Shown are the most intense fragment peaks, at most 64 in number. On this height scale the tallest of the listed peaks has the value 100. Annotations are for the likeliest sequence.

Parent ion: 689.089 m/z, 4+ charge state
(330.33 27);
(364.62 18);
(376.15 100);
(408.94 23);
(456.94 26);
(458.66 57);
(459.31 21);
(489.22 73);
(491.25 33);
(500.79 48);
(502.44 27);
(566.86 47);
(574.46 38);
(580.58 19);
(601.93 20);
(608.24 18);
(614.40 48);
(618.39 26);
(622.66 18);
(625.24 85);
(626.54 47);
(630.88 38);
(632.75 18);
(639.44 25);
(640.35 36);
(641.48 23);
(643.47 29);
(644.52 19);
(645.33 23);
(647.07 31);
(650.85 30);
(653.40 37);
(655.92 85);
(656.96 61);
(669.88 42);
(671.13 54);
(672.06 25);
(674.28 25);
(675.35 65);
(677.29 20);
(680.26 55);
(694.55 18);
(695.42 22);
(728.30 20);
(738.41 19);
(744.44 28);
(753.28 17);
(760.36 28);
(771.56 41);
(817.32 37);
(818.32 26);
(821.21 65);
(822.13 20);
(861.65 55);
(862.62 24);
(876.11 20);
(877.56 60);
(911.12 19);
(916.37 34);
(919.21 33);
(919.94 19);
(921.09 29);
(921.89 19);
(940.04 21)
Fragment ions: 376.15 = y1 | 491.25 = y2 | 330.33 = y4 2+ | 876.11 = y13 2+ | 919.21 = y14 2+ | 647.07 = b5 | 760.36 = b6 | 817.32 = b7 | 916.37 = b8 | 625.24 = b11 2+ | 771.56 = b13 2+ | 821.21 = b14 2+ | 877.56 = b15 2+ | 921.09 = b16 2+ | 728.30 = y5-H3PO4 | 753.28 = y11 2+ or y12-H3PO4 2+
Putative IDs:
- [+229.1629]-SESGGLGVSM[+15.9949]VEYVLSSS[+79.9663]PADK[+229.1629] (probable)
- [+229.1629]-SESGGLGVSM[+15.9949]VEYVLSS[+79.9663]SPADK[+229.1629] (unlikely)
The site of the modification is ambiguous.
Modifications: a TMT 6/10/11-plex tag on the N-terminus, oxidation on M10, phosphorylation on S18 and a TMT 6/10/11-plex tag on K22
Elemental formula: C109[13C]8H192N25[15N]2O44PS
Matched intensity: 30%
Protein: Pumilio homolog 2 (PUM2, Q8TB72)
Residues: 85-106
Protein's organism: Homo sapiens
Observed mass: 2752.327 Da

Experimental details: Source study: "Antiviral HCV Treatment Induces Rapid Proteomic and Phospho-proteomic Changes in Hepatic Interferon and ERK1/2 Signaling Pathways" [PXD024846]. Source organism: Homo sapiens. Sample conditions: material: liver biopsy; clinical group: chronic hepatitis C virus infection; treatment: before and after direct-acting antiviral therapy mixed in TMT plex. What were the spectra measured on? Orbitrap Fusion. Fragment tolerance: 0.5 m/z.